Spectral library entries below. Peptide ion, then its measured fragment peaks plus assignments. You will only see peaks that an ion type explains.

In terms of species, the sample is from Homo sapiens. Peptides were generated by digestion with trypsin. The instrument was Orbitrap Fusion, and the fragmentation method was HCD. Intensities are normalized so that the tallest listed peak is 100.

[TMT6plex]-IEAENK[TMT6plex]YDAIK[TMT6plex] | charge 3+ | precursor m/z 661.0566
136.075 8 Y immonium
230.170 100 cleaved tag
315.258 14 a_1
343.252 11 b_1
376.276 22 y_1
472.297 13 b_2
489.360 8 y_2
560.395 34 y_3
655.389 14 y_7^2
672.372 7 b_4
675.418 8 y_4
711.389 33 b_8^2
755.431 8 y_9^2
786.415 6 b_5
803.443 10 b_10^2
819.955 12 y_10^2
838.480 9 y_5
Est. probability: 99%

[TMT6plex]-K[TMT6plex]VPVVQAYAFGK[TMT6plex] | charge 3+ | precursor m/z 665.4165
120.080 11 F immonium
136.075 36 Y immonium
200.103 6 int. QA
228.133 14 int. VQ
230.169 59 cleaved tag
294.218 17 b_1^2
343.750 38 b_2^2
376.275 18 y_1
392.279 13 b_3^2
433.296 57 y_2
441.811 100 b_4^2
491.344 61 b_5^2
555.374 94 b_6^2
580.364 66 y_3
582.375 7 b_7-NH3^2
587.423 25 b_1
590.891 48 b_7^2
651.395 46 y_4
672.421 15 b_8^2
686.494 15 b_2
814.462 43 y_5
882.617 16 b_4
981.682 22 b_5
996.541 7 y_7-NH3
1013.553 13 y_7
1308.755 8 y_10
Est. probability: 99%

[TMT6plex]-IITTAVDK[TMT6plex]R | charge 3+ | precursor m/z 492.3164
158.092 2 y_1-NH3
175.119 16 y_1
230.170 44 cleaved tag
258.179 3 y_2-NH3^2
266.691 100 y_2^2
315.257 9 a_1
343.253 21 b_1
409.258 2 y_5^2
456.337 12 b_2
515.349 4 y_2-NH3
532.376 8 y_2
539.379 3 b_3-H2O
557.383 9 b_3
566.849 10 y_8^2
640.420 7 b_4-H2O
658.430 9 b_4
711.461 5 b_5-H2O
729.466 12 b_5
828.530 3 b_6
918.556 4 y_6
943.564 18 b_7
1019.605 7 y_7
Est. probability: 99%